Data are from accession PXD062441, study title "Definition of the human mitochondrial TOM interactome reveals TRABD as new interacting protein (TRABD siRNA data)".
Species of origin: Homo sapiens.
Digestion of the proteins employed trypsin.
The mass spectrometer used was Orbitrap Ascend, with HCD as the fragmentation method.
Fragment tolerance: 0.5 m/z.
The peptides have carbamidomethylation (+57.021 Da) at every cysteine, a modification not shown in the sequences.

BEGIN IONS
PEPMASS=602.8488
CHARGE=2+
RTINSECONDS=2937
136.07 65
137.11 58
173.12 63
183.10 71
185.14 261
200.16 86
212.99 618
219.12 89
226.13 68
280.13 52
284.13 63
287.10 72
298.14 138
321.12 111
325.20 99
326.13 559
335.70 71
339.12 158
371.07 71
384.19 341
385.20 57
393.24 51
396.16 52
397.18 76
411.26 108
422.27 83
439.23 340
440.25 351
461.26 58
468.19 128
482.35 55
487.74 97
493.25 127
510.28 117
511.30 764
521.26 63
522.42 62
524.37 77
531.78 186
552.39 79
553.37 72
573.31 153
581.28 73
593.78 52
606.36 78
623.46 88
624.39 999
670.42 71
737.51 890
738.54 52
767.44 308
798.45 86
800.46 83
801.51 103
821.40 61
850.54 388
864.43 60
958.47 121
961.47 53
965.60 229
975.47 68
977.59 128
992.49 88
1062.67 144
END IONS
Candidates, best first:
1) AAPDILIATPGR(+10) (99%)
PTMs: a heavy SILAC label on R12
Precursor mass error: -1.7 ppm
Precursor neutral mass: 1203.683 Da
Order not fixed by the main ion series: P10-G11
Identified fragments: y1 (185.14), y3 (339.12), y4 (440.25), y5 (511.30), y6 (624.39), y7 (737.51), y8 (850.54), y9 (965.60), y10 (1062.67), y10(2+) (531.78), b5 (468.19), b6 (581.28), y3-H2O (321.12), y4-H2O (422.27), y5-H2O (493.25), y6-H2O (606.36), y7 isotope (738.54)